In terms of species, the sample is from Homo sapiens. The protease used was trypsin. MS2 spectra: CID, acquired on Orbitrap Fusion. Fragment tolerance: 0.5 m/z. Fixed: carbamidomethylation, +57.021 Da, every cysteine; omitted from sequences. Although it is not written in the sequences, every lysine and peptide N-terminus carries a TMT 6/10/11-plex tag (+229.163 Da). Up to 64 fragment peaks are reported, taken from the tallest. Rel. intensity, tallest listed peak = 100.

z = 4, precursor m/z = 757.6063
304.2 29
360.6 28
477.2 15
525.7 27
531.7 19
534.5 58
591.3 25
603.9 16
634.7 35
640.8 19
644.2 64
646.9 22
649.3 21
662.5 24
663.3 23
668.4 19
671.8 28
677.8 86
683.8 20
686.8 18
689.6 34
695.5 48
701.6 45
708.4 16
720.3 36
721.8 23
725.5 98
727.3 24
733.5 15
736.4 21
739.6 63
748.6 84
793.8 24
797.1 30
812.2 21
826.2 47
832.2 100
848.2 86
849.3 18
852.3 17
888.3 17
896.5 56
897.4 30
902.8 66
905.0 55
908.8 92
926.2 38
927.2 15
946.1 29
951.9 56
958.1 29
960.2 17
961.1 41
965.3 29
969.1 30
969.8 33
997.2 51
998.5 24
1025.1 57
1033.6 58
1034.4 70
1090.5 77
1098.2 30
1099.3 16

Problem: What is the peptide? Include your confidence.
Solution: SCNEQIEESEKHTANYDTEER
Confidence: 0.99

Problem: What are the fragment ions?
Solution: y2 304.2 | y5 649.3 | y6 812.2 | y7 926.2 | y8 997.2 | y9 1098.2 | y11(2+) 797.1 | y11(3+) 531.7 | y13(2+) 905.0 | y14(2+) 969.8 | y15(2+) 1034.4 | y15(3+) 689.6 | y16(2+) 1090.5 | b2 477.2 | b4 720.3 | b5 848.2 | b6 961.1 | b12(2+) 965.3 | b12(3+) 644.2 | b13(3+) 677.8 | b16(3+) 793.8 | b17(3+) 832.2 | b19(3+) 908.8 | b20(3+) 951.9 | b5 13C 849.3 | y7 13C 927.2 | y9 13C 1099.3

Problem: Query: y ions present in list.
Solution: y2, y5, y6, y7, y8, y9, y11, y13, y14, y15 and y16.

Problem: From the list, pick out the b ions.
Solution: b2, b4, b5, b6, b12, b13, b16, b17, b19 and b20.

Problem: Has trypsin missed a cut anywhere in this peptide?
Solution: Missed sites: 1, after K11.